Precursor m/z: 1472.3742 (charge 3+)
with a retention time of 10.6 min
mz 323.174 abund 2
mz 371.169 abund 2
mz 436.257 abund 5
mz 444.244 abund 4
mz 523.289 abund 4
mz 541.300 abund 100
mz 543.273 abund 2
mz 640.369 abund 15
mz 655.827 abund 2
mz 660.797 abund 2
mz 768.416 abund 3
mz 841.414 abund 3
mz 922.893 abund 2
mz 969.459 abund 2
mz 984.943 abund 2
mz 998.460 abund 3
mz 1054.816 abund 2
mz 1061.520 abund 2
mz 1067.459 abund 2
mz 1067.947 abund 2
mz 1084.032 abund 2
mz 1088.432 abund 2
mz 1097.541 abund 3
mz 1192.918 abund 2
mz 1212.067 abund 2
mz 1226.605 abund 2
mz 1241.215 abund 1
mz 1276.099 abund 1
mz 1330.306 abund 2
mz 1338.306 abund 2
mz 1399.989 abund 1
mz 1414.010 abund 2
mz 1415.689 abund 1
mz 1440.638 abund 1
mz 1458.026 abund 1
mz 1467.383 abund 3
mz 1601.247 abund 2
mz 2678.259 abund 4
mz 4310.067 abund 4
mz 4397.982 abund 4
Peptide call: AATAAAQQQQQQQQQQQQQQQQHQTQSISNDMQVPPQIS
Reliability: very likely
Close rivals: none
Molecular formula: C178H288N62O68S
Calculated mass: 4414.0705 Da
Precursor mass error: +6.9 ppm
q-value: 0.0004
From protein: Cyclin-dependent kinases regulatory subunit (CKS1, P20486)
Protein positions: 112-150
Order taken from the database: A1-Q9, Q17-Q26, S27-M32, P36-I38
Labelled peaks:
541.30	y5+
640.37	y6+
436.26	internal PPQI
444.24	y4+
2678.26	y23+
4310.07	b38+
523.29	y5-H2O+
768.42	y7+
1097.54	b11+
841.41	b9+
969.46	b10+
323.17	internal PPQ
1415.69	y13+

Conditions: The sample material stems from Saccharomyces cerevisiae. Sample conditions: genotype: wild type. For digestion, trypsin was used.